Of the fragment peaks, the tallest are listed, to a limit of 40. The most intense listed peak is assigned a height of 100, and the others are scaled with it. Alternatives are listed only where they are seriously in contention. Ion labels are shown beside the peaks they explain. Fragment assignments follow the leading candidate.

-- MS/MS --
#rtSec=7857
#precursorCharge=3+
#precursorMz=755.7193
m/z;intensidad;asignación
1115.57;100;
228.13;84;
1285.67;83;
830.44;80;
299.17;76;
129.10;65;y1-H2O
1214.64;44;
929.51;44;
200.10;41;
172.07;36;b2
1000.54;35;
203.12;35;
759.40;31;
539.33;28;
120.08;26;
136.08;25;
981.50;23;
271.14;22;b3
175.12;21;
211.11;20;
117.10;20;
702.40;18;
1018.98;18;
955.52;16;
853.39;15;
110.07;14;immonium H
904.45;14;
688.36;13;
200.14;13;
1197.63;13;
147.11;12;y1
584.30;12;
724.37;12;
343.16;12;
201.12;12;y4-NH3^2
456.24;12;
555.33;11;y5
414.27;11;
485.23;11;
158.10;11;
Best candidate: NGVDINIC[Carbamidomethyl]NQNGLNALHLASK (confidence 60%); or something unlisted (confidence 40%)
Neutral mass: 2264.136 Da

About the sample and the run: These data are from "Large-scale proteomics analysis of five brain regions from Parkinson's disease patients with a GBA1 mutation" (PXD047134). Sample from Homo sapiens. Recorded for this sample: material: brain tissue; clinical group: idiopathic Parkinson's disease. The proteins underwent trypsin digestion. The spectra come from Q Exactive HF, and fragmentation was by HCD.